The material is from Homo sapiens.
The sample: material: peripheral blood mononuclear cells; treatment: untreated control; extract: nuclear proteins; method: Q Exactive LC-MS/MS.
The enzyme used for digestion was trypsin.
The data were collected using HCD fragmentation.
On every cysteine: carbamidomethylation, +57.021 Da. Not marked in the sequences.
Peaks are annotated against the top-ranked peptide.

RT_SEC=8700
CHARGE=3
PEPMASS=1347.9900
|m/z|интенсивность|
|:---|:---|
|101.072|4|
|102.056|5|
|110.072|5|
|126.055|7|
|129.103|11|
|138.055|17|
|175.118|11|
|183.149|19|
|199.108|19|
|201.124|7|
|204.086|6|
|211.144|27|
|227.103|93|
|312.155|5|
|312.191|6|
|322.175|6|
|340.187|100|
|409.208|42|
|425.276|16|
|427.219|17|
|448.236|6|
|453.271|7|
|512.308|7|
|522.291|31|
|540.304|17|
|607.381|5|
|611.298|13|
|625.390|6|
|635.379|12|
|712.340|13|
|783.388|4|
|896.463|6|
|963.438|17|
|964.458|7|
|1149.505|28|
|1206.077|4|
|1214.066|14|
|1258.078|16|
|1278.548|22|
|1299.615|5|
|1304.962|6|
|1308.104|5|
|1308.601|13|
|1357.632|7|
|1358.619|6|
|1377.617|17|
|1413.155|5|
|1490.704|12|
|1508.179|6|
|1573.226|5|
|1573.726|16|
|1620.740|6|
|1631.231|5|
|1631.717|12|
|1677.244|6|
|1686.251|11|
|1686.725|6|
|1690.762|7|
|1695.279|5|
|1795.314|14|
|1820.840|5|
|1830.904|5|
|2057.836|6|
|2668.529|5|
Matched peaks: y1 +R 175.118, y3 +CI 448.236, y4 +Y 611.298, y5 +T 712.340, y7 +NH 963.438, y9 +GE 1149.505, y10 +E 1278.548, y11 +V 1377.617, y12 +I 1490.704, y14 +AE 1690.762, y21²⁺ 1214.066, y23²⁺ +TS 1308.104, y24²⁺ +V 1357.632, y28²⁺ 1573.726, y29²⁺ +D 1631.231, y30²⁺ +Q 1695.279, y32²⁺ +SI 1795.314, b2 +IP 211.144, b3 +E 340.187, b4 +I 453.271, b5 +S 540.304, b8 +IQD 896.463, y23-NH3²⁺ 1299.615, y25-H2O²⁺ 1413.155, y30-H2O²⁺ 1686.251, b3-H2O 322.175, b5-H2O 522.291, b6-H2O 635.379, a2 183.149, a3 312.191, a4 425.276, a5 512.308, PE-CO internal 199.108, IS internal 201.124, PE internal 227.103, PEIS internal 427.219, Q immonium 101.072, E immonium 102.056, H immonium 110.072, y23²⁺ M+1 1308.601
Assignment: IPEISIQDMTAQ[+0.9840]VTSPSGKTHEAEIVEGENHTYCIR
ID confidence: high
Modifications: deamidation on Q12
Chemical formula: C171H273N47O62S2
Explained intensity: 76%
Bond coverage: 20 of 35
Protein's organism: Homo sapiens
Observed mass: 4040.948 Da
Residues whose order the peaks leave open: I1-P2, M9-Q12, T14-S15, P16-E22, A23-E24, G28-E29, N30-H31, C34-I35